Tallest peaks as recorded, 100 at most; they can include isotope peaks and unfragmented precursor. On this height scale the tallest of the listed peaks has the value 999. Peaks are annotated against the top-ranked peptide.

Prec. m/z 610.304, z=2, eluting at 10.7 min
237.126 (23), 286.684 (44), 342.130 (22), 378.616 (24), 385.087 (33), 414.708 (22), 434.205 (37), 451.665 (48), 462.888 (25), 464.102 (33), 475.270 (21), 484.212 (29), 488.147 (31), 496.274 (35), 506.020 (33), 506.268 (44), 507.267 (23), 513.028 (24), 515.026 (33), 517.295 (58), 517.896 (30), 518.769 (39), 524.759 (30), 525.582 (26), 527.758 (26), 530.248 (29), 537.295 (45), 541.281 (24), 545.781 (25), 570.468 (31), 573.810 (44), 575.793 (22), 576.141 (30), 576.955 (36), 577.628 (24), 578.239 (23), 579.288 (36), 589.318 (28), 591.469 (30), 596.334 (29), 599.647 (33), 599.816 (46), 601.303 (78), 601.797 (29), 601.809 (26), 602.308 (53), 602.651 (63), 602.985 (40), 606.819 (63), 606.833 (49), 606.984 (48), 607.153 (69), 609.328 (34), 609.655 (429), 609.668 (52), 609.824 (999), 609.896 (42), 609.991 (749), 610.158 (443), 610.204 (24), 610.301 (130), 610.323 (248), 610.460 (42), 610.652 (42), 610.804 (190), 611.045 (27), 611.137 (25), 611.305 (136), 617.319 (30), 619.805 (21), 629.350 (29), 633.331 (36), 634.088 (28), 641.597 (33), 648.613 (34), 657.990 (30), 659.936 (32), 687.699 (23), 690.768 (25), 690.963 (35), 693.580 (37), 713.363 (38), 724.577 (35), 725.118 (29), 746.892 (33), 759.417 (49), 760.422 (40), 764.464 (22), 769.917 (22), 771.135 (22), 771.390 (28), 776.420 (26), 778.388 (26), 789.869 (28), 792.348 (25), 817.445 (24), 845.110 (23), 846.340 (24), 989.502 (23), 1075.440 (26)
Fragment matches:
ion	m/z
y4	506.268
y6	759.417
y8	989.502
y9++	545.781
b9++	527.758
b3-H2O	342.130
precursor-H2O++	601.303
precursor-NH3++	601.797
precursor++	610.301
y4 isotope	507.267
precursor-H2O++ isotope	601.809
y6 isotope	760.422
Putative peptide: ETETPRPKDF (prob. 90%)
Bonds covered: 5 of 9 | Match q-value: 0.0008 | Protein: NADH dehydrogenase [ubiquinone] 1 alpha subcomplex subunit 6 (Ndufa6, Q9CQZ5)

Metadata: Sampled organism(s): Mus musculus. Conditions of this sample: material: liver; extract: endogenous peptide extract. These peptides were analyzed without prior protease digestion. Acquired on timsTOF HT.